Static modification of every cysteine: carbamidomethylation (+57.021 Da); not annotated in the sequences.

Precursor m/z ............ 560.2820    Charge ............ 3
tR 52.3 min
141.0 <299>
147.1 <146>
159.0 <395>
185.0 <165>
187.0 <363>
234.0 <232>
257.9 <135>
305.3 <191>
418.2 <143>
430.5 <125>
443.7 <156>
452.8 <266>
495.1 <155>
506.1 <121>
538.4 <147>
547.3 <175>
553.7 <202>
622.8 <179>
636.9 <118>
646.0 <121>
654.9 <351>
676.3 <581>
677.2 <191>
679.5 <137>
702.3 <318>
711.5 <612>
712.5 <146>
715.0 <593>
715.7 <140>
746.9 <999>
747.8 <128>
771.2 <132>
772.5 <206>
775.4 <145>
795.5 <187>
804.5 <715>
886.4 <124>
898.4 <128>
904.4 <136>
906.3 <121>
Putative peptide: ADALREM(+15.99)TVEELASK
Conf.: 99%
Modifications: oxidation on M7; Elemental formula: C69H119N19O27S; Calculated mass: 1677.8244 Da; Matched intensity: 66%; Bond coverage: 11 of 14; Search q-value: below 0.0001; Species: Filifactor alocis
Peak labels: {"147.1": "y1", "159.0": "a2", "187.0": "b2", "234.0": "y2", "257.9": "b3", "305.3": "y3", "418.2": "y4", "443.7": "b8-18^2", "452.8": "b8^2", "547.3": "y5", "646.0": "y11-18^2", "654.9": "y11^2", "676.3": "y6", "677.2": "y6 iso1", "702.3": "y12-18^2", "711.5": "y12^2", "746.9": "y13^2", "775.4": "y7", "795.5": "y14-18^2", "804.5": "y14^2", "904.4": "b8"}

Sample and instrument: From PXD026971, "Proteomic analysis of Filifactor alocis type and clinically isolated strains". Organism(s): Filifactor alocis. Enzyme: trypsin. Tandem mass spectra were obtained on Orbitrap Fusion by means of HCD fragmentation. MS2 resolution: low (0.5 m/z tolerance).